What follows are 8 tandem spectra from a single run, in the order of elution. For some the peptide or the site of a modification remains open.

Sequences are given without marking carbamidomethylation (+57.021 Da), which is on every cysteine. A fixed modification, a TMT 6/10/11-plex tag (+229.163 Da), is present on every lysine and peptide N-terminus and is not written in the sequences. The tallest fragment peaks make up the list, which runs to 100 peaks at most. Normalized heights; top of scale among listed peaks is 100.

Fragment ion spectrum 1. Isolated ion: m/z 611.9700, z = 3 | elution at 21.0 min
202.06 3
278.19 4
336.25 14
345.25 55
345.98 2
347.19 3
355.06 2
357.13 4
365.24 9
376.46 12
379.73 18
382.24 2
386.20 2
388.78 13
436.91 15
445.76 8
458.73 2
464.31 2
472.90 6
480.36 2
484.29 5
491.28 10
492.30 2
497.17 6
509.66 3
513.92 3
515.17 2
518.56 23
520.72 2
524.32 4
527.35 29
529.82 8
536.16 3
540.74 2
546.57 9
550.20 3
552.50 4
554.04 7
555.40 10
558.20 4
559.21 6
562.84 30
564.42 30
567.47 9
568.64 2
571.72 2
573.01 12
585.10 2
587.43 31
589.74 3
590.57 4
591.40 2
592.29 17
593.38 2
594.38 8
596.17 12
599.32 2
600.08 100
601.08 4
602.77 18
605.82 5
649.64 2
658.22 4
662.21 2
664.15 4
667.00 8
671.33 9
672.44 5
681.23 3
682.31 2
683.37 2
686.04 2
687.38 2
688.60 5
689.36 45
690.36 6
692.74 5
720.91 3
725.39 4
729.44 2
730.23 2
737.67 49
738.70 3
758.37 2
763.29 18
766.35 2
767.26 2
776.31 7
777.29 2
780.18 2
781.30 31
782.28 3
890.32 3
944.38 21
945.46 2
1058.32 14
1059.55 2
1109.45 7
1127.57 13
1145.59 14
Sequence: SS[Phospho]PTVYNSPTDK, probability 0.90; or S[Phospho]SPTVYNSPTDK, probability 0.10
Same sequence; the site is what is uncertain.
Stretches of unproven order: S1-S2, P3-V5, D11-K12
Annotation, assuming the first:
| m/z | ion |
|---|---|
| 491.28 | y2 |
| 592.29 | y3 |
| 689.36 | y4 |
| 345.25 | y4(2+) |
| 776.31 | y5 |
| 388.78 | y5(2+) |
| 445.76 | y6(2+) |
| 527.35 | y7(2+) |
| 484.29 | b2 |
| 781.30 | b5 |
| 944.38 | b6 |
| 1058.32 | b7 |
| 529.82 | b7(2+) |
| 1145.59 | b8 |
| 671.33 | y4-18 |
| 436.91 | y6-18(2+) |
| 667.00 | y10-18(2+) |
| 386.20 | b2-98 |
| 683.37 | b5-98 |
| 763.29 | b5-18 |
| 524.32 | b8-98(2+) |
| 564.42 | b8-18(2+) |
| 573.01 | b9-98(2+) or b8(2+) |
| 492.30 | y2 13C |
| 593.38 | y3 13C |
| 690.36 | y4 13C |
| 777.29 | y5 13C |
| 782.28 | b5 13C |
| 945.46 | b6 13C |

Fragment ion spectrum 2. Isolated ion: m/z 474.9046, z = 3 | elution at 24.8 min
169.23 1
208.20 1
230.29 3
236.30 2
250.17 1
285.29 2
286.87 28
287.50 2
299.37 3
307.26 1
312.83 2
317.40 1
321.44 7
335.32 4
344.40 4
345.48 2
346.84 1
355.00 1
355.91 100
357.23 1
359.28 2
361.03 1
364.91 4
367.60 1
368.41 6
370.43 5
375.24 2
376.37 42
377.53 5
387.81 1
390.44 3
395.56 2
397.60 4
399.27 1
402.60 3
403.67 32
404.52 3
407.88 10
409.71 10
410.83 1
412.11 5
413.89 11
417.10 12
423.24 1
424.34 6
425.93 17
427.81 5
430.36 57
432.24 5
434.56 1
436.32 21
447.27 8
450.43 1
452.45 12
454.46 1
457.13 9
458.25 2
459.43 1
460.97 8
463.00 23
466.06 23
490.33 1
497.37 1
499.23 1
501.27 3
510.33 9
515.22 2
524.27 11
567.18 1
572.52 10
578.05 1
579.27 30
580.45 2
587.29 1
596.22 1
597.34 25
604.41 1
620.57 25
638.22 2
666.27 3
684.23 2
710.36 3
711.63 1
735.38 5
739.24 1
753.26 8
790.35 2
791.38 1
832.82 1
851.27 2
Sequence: S[Phospho]LSSS[Phospho]PVK, probability 0.90; or SLS[Phospho]SS[Phospho]PVK, probability 0.05
Same sequence; the site is what is uncertain.
Stretches of unproven order: S1-L2, P6-V7
Annotation, assuming the first:
| m/z | ion |
|---|---|
| 376.37 | y1 |
| 572.52 | y3 |
| 286.87 | y3(2+) |
| 370.43 | y4(2+) |
| 413.89 | y5(2+) |
| 457.13 | y6(2+) |
| 510.33 | b2 |
| 597.34 | b3 |
| 851.27 | b5 |
| 524.27 | b7(2+) |
| 359.28 | y1-17 |
| 321.44 | y4-98(2+) |
| 364.91 | y5-98(2+) |
| 579.27 | b3-18 |
| 425.93 | b6-98(2+) |
| 580.45 | b3-18 13C |

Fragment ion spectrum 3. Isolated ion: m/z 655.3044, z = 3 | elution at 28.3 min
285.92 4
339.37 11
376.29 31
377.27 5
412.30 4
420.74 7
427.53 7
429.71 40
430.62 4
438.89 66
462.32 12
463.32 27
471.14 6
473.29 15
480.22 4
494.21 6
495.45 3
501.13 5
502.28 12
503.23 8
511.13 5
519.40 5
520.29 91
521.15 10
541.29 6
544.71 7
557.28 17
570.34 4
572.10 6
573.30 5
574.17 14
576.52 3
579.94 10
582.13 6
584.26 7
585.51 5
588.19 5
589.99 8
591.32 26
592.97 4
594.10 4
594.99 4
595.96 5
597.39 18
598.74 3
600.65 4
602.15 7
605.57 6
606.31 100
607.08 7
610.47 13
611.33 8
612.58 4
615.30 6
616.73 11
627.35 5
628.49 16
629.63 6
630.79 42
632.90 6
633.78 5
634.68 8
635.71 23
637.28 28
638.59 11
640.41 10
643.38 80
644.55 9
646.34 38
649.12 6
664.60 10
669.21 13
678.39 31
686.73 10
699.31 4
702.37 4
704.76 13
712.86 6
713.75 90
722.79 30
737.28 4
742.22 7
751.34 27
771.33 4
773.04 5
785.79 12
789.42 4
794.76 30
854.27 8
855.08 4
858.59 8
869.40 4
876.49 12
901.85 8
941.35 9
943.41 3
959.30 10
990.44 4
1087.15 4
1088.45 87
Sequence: SSSDS[Phospho]WEPTSAGSK, probability 0.55; or SS[Phospho]SDSWEPTSAGSK, probability 0.20; or SSS[Phospho]DSWEPTSAGSK, probability 0.15; or S[Phospho]SSDSWEPTSAGSK, probability 0.10
Same sequence; the site is what is uncertain.
Annotation, assuming the first:
| m/z | ion |
|---|---|
| 376.29 | y1 |
| 463.32 | y2 |
| 520.29 | y3 |
| 591.32 | y4 |
| 678.39 | y5 |
| 876.49 | y7 |
| 438.89 | y7(2+) |
| 606.31 | b4 |
| 959.30 | b6 |
| 1088.45 | b7 |
| 722.79 | b11(2+) |
| 751.34 | b12(2+) |
| 794.76 | b13(2+) |
| 502.28 | y3-18 |
| 630.79 | y10-98(2+) |
| 473.29 | b3-18 |
| 941.35 | b6-18 |
| 990.44 | b7-98 |
| 638.59 | b10-98(2+) |
| 713.75 | b11-18(2+) |
| 702.37 | b12-98(2+) |
| 785.79 | b13-18(2+) |
| 377.27 | y1 13C |
| 521.15 | y3 13C |

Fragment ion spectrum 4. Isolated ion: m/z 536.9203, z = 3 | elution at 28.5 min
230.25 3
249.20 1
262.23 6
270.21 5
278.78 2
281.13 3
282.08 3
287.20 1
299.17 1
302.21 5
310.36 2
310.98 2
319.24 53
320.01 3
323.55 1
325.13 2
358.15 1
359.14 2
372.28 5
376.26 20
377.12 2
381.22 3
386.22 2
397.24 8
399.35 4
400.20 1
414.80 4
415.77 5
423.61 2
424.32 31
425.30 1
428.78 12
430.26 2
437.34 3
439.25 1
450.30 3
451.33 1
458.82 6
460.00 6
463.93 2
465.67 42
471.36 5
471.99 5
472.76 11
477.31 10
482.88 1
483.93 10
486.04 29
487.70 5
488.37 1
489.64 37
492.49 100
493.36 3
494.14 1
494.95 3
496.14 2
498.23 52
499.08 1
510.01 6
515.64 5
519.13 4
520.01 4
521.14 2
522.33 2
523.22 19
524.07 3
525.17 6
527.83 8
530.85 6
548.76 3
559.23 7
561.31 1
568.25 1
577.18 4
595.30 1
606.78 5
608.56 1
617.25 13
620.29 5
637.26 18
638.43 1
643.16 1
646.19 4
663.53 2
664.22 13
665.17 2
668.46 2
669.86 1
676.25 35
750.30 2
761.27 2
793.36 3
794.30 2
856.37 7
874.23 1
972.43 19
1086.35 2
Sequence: S[Phospho]PTS[Phospho]PLNM[Oxidation]K, probability 0.98
Stretches of unproven order: P2-S4
Annotation:
| m/z | ion |
|---|---|
| 376.26 | y1 |
| 523.22 | y2 |
| 637.26 | y3 |
| 319.24 | y3(2+) |
| 424.32 | y5(2+) |
| 606.78 | y8(2+) |
| 397.24 | b1 |
| 430.26 | b5(2+) |
| 972.43 | b6 |
| 617.25 | b8(2+) |
| 620.29 | y3-17 |
| 458.82 | y6-98(2+) |
| 664.22 | b4-98 |
| 381.22 | b5-98(2+) |
| 494.95 | b7-98(2+) |
| 377.12 | y1 13C |
| 524.07 | y2 13C |
| 638.43 | y3 13C |
| 665.17 | b4-98 13C |

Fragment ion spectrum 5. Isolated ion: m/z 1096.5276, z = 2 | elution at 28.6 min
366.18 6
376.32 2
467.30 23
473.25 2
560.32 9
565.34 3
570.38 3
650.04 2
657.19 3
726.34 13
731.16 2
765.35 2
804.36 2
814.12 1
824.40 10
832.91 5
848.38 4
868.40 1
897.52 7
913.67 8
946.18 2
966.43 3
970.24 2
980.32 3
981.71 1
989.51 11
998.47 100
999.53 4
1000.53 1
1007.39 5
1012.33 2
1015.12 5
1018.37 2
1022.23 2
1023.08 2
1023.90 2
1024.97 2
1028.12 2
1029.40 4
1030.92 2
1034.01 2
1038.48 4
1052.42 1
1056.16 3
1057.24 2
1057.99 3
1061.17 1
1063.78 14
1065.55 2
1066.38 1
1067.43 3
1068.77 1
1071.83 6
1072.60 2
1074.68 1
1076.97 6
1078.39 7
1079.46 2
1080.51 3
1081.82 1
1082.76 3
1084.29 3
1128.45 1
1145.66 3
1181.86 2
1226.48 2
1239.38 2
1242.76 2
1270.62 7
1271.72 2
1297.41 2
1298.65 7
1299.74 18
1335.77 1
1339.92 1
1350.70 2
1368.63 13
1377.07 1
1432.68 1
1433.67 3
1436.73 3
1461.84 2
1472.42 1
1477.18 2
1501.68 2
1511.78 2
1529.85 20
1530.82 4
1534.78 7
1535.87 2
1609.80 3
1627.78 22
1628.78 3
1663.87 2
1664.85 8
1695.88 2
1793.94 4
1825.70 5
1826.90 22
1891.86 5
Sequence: APS[Phospho]PPPPGSEAAPS[Phospho]PSK, probability 0.98
Stretches of unproven order: P2-S3, P6-E10, P13-S14, P15-S16
Annotation:
| m/z | ion |
|---|---|
| 376.32 | y1 |
| 560.32 | y3 |
| 824.40 | y5 |
| 966.43 | y7 |
| 1433.67 | y12 |
| 1627.78 | y14 |
| 1891.86 | y16 |
| 565.34 | b3 |
| 1226.48 | b10 |
| 1297.41 | b11 |
| 1368.63 | b12 |
| 726.34 | y5-98 |
| 868.40 | y7-98 |
| 1335.77 | y12-98 |
| 1432.68 | y13-98 |
| 1529.85 | y14-98 |
| 1609.80 | y14-18 |
| 1793.94 | y16-98 |
| 897.52 | y16-98(2+) |
| 467.30 | b3-98 |
| 1270.62 | b12-98 |
| 1350.70 | b12-18 |
| 1534.78 | b14-98 |
| 1271.72 | b12-98 13C |
| 1535.87 | b14-98 13C |
| 1628.78 | y14 13C |

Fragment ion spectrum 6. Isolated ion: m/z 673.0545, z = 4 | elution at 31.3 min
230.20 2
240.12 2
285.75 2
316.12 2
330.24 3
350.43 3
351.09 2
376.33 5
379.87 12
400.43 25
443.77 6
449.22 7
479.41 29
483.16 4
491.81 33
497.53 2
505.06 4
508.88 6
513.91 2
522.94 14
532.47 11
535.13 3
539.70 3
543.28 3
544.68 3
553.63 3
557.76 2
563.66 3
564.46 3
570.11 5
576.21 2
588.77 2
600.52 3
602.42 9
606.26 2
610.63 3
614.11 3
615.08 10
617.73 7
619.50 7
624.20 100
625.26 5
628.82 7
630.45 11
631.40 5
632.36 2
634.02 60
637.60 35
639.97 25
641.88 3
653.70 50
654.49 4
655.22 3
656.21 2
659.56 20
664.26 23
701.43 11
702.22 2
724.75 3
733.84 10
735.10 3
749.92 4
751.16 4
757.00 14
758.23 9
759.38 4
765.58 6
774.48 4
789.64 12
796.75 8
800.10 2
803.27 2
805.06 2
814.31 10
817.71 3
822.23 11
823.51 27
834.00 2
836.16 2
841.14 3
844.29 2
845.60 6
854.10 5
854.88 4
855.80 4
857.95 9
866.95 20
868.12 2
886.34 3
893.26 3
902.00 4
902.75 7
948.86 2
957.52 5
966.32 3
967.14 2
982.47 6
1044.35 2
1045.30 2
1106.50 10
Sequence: ALSSAVQASPTS[Phospho]PGGSPSS[Phospho]PSSGQR, probability 0.65; or ALSSAVQASPTS[Phospho]PGGSPS[Phospho]SPSSGQR, probability 0.10; or ALSSAVQASPT[Phospho]SPGGSPSS[Phospho]PSSGQR, probability 0.05; or ALSSAVQAS[Phospho]PTSPGGSPSS[Phospho]PSSGQR, probability 0.05; or something unlisted, probability 0.15
Same sequence; the site is what is uncertain.
Annotation, assuming the first:
| m/z | ion |
|---|---|
| 982.47 | y9 |
| 491.81 | y9(2+) |
| 823.51 | y16(2+) |
| 866.95 | y17(2+) |
| 659.56 | b5 |
| 379.87 | b6(2+) |
| 957.52 | b8 |
| 479.41 | b8(2+) |
| 522.94 | b9(2+) |
| 814.31 | y16-18(2+) |
| 857.95 | y17-18(2+) |
| 733.84 | b14-98(2+) |

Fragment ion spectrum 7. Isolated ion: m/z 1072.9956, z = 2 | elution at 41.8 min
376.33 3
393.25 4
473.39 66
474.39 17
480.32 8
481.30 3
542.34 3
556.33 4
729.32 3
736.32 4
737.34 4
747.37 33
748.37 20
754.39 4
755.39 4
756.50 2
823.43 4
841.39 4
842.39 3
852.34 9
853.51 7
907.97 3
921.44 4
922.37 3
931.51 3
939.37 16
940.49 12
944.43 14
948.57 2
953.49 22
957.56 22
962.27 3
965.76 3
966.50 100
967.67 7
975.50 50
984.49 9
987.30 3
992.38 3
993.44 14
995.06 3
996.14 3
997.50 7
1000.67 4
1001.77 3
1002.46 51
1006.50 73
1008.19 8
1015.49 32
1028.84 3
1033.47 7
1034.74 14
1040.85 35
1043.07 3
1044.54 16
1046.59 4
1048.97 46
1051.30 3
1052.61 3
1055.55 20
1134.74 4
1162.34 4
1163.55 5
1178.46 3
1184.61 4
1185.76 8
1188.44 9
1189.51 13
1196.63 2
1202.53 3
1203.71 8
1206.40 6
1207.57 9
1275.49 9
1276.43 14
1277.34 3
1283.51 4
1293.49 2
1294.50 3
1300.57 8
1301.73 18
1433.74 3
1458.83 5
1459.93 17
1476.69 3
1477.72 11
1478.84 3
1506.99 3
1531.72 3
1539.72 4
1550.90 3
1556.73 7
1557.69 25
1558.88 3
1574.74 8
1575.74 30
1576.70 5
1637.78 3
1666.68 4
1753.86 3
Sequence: YSPTS[Phospho]PTYSPTT[Phospho]PK, probability 0.70; or YSPT[Phospho]SPTYSPTT[Phospho]PK, probability 0.15; or YS[Phospho]PTSPTYSPTT[Phospho]PK, probability 0.05
Same sequence; the site is what is uncertain.
Annotation, assuming the first:
| m/z | ion |
|---|---|
| 376.33 | y1 |
| 473.39 | y2 |
| 852.34 | y5 |
| 939.37 | y6 |
| 1203.71 | y8 |
| 1300.57 | y9 |
| 393.25 | b1 |
| 480.32 | b2 |
| 1206.40 | b8 |
| 1293.49 | b9 |
| 556.33 | y3-98 |
| 754.39 | y5-98 |
| 841.39 | y6-98 |
| 921.44 | y6-18 |
| 1202.53 | y9-98 |
| 747.37 | b5-98 |
| 1188.44 | b8-18 |
| 1275.49 | b9-18 |
| 1574.74 | b12-98 |
| 474.39 | y2 13C |
| 481.30 | b2 13C |
| 748.37 | b5-98 13C |
| 940.49 | y6 13C |

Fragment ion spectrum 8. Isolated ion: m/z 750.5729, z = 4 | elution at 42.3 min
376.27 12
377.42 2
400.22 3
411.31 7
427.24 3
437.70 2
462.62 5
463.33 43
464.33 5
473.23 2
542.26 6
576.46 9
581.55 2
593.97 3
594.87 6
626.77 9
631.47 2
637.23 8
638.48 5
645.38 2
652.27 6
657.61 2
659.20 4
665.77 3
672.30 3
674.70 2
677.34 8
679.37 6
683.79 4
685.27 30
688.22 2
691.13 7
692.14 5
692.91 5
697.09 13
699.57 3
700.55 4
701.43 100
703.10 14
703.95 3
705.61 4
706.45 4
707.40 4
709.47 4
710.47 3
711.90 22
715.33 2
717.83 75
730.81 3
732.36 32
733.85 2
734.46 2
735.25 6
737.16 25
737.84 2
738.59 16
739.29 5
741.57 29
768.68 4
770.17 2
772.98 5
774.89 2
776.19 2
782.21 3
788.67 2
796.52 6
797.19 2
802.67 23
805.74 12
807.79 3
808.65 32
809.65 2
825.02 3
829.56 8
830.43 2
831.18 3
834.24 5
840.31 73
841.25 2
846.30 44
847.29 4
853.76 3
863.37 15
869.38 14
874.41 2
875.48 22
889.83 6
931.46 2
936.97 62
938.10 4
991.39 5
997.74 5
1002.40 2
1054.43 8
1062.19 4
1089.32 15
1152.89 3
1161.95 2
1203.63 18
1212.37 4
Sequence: DS[Phospho]HSS[Phospho]EEDEASSQTDLSQTISK, probability 0.30; or DSHS[Phospho]S[Phospho]EEDEASSQTDLSQTISK, probability 0.30; or DS[Phospho]HS[Phospho]SEEDEASSQTDLSQTISK, probability 0.25; or something unlisted, probability 0.15
Same sequence; the site is what is uncertain.
Annotation, assuming the first:
| m/z | ion |
|---|---|
| 376.27 | y1 |
| 463.33 | y2 |
| 576.46 | y3 |
| 805.74 | y5 |
| 1054.43 | b16(2+) |
| 875.48 | y6-17 or a5 |
| 1089.32 | b17-18(2+) or b17-17(2+) |
| 1203.63 | b19-18(2+) or y9-18 |
| 377.42 | y1 13C |
| 464.33 | y2 13C |

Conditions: Sample source (organism): Homo sapiens. Sample conditions: strain: HEK293T; material: cells; extract: phosphopeptide enrichment (Fe-NTA); fraction: 4. The peptides result from digestion with trypsin. The instrument was Orbitrap Fusion Lumos, and the fragmentation method was CID. Fragment m/z values are accurate only to about 0.5.